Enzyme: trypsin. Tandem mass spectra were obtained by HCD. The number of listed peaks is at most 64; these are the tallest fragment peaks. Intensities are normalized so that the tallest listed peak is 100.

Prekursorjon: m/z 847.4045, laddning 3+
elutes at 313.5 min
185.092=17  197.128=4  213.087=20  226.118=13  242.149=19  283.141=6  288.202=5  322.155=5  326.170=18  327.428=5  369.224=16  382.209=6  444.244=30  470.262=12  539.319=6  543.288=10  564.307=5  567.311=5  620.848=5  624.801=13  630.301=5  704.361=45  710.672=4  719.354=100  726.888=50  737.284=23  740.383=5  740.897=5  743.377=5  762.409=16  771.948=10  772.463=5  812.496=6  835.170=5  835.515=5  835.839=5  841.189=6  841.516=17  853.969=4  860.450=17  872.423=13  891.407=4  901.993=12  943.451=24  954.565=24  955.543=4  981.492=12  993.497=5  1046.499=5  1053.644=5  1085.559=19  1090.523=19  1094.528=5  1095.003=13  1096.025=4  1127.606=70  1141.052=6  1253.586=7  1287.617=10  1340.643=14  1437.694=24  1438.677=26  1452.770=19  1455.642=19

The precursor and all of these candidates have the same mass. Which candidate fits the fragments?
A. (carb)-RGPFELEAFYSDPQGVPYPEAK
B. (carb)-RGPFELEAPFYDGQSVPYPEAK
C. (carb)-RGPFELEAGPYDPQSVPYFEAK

A
How many b and y ions match? 14 for A, 6 for B and 4 for C.

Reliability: near certain, 99%
Interpreted peaks: 283.141: int. PQG; 382.209: int. PQGV; 444.244: y4+; 543.288: y10++; 630.301: b5+; 704.361: y6+; 743.377: b6+; 860.450: y8+; 872.423: b7+; 943.451: b8+; 1085.559: y10+; 1090.523: b9+; 1253.586: b10+; 1287.617: y12+; 1340.643: b11+; 1455.642: b12+